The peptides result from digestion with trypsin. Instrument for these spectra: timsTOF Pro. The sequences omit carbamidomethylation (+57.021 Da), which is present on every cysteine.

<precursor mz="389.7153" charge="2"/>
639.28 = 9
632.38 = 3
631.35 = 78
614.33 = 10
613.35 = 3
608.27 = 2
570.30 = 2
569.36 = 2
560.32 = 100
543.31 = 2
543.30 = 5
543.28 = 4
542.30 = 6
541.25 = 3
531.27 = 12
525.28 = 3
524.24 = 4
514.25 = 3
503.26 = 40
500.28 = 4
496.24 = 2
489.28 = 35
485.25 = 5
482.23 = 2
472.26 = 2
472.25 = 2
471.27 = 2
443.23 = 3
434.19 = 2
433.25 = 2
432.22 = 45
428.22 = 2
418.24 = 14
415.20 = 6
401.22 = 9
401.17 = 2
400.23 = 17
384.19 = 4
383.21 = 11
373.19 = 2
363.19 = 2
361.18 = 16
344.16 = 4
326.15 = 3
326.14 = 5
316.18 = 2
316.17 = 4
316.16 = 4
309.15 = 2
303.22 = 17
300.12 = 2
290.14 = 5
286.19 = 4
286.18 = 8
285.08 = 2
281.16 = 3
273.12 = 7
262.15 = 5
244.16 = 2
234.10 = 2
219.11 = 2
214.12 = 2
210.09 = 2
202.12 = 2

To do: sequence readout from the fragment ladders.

The 2+ precursor ion, m/z 389.7153, has neutral mass 777.416 Da.

Stepping through the y ions from the C-terminus, beginning from water plus a proton (19.018):
y2 303.22: +284.20 = a gap consistent with K + R
y3 418.24: +115.02 = D
y4 489.28: +71.04 = A
y5 560.32: +71.04 = A
y6 631.35: +71.03 = A
Gap between the last y ion and the whole peptide (MH+): 147.07 = F

Stepping through the b ions from the N-terminus, beginning from a proton (1.007):
b2 219.11: +218.10 = a gap consistent with A + F
b4 361.18: +142.07 = perhaps A + A
From the final b ion to the full peptide (MH+, water subtracted): 399.23 = a gap (residues unknown)

These steps get as far as FAAAD[284.20 Da], leaving the gaps open.

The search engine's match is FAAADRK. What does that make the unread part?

284.20: RK, 284.196 by calculation
Peptide mass: 777.413 Da (calculated).

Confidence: almost certain
Fragment ions: 560.32 -> y5+, 631.35 -> y6+, 489.28 -> y4+, 303.22 -> y2+, 400.23 -> y3-H2O+, 361.18 -> b4+, 418.24 -> y3+, 614.33 -> y6-NH3+, 401.22 -> y3-NH3+, 286.18 -> y2-NH3+, 542.30 -> y5-H2O+, 543.28 -> y5-NH3+, 613.35 -> y6-H2O+, 219.11 -> b2+, 316.18 -> y6++, 214.12 -> int AAA, 471.27 -> y4-H2O+, 472.25 -> y4-NH3+